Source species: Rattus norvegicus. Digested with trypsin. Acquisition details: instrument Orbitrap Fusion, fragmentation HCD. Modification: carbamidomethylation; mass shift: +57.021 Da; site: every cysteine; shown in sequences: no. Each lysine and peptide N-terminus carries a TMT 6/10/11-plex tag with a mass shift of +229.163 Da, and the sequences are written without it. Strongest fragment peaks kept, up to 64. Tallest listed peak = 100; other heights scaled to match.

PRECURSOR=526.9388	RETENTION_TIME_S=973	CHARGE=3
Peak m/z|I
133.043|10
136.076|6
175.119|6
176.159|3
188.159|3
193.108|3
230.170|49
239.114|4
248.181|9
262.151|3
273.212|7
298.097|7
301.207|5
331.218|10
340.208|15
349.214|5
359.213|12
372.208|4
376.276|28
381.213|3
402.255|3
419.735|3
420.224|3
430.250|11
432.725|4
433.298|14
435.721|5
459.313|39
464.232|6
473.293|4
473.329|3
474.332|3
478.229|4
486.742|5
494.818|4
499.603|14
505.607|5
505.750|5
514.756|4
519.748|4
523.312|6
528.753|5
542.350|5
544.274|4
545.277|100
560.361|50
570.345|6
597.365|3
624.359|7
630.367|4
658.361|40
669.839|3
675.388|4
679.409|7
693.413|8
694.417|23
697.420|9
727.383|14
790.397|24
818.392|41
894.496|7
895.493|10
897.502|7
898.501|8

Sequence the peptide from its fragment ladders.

The precursor sits at m/z 526.9388 with charge 3+, so the neutral mass is 1577.795 Da.

y ladder from the C-terminus, baseline water + proton = 19.018:
y1 376.276: +357.258 = K(+229.16)
y2 523.312: +147.036 = M(+15.99)
y3 624.359: +101.047 = T
Taking the last y ion from MH+ leaves 954.44 = an open gap

b fragments, read from the N-terminus, starting with one proton (1.007):
b1 301.207: +300.200 = A with the terminal +229.16
b2 430.250: +129.043 = E
b3 545.277: +115.027 = D
b4 658.361: +113.084 = L/I
b5 818.392: +160.031 = C(+57.02)

From b 818.392, y 624.359 and the neutral mass: 137.06 = H

Sequence matched: AEDLCHTM[Oxidation]K (theoretical mass 1577.795 Da). These steps cannot tell L from I.

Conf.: near certain
Explained peaks: 376.276 is y1 +K, 523.312 is y2 +M[Oxidation], 624.359 is y3 +T, 381.213 is y4++ +H, 301.207 is b1 +A, 430.250 is b2 +E, 545.277 is b3 +D, 658.361 is b4 +L, 818.392 is b5 +C, 478.229 is b6++ +H, 528.753 is b7++ +T, 459.313 is y2-CH4SO, 560.361 is y3-CH4SO, 697.420 is y4-CH4SO, 349.214 is y4-CH4SO++, 372.208 is y4-H2O++, 519.748 is b7-H2O++, 273.212 is a1, 402.255 is a2, 630.367 is a4, 790.397 is a5, 505.607 is parent-CH4SO+++, 133.043 is imm C(cam), 230.170 is intact tag